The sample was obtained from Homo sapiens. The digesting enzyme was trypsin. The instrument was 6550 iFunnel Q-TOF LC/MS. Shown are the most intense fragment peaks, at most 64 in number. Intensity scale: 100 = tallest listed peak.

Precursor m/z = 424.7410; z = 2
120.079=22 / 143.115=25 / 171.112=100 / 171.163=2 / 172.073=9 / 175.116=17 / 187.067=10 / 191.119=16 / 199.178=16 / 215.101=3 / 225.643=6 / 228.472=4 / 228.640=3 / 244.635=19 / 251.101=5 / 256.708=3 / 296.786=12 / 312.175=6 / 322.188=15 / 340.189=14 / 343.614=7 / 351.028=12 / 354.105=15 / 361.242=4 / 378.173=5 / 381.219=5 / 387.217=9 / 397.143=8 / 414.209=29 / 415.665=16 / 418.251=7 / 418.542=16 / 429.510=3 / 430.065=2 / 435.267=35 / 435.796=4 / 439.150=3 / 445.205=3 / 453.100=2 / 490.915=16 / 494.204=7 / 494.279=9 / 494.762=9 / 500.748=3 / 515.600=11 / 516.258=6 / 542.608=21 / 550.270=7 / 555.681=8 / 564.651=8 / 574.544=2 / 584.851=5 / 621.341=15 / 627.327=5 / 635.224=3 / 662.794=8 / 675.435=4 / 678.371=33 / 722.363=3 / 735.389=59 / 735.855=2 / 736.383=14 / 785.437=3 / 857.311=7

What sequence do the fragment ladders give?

Precursor record: m/z 424.7410 | charge 2+ | neutral mass 847.467 Da.

y-ion series, C-terminus onward, starting at 19.018 (water plus a proton):
y1 175.116: +156.098 = R
y2 322.188: +147.072 = F
y3 435.267: +113.079 = L/I
y4 621.341: +186.074 = W
y5 678.371: +57.030 = G
y6 735.389: +57.018 = G
MH+ - last y ion: 113.09 = L/I

Reading the b ions from the N-terminus, with a proton (1.007) as the start:
b2 171.112: +170.105 = a gap that may be A + V, or G + L/I (this step gives no order)
b4 414.209: +243.097 = a gap that may be D + Q, or E + N, or G + W (this step gives no order)
How far from the last b ion to MH+ minus water? 416.26 = a gap (residues unknown)

Answer: the peptide is LGGWLFR, with calculated mass 847.470 Da. The masses do not tell L from I, so that choice is not read from the ladders.

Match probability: 99%
Peak annotations: 171.11 is b2 | 735.39 is y6 | 435.27 is y3 | 678.37 is y5 | 414.21 is b4 | 143.12 is a2 | 120.08 is F immonium | 175.12 is y1 | 621.34 is y4 | 322.19 is y2 | 418.25 is y3-NH3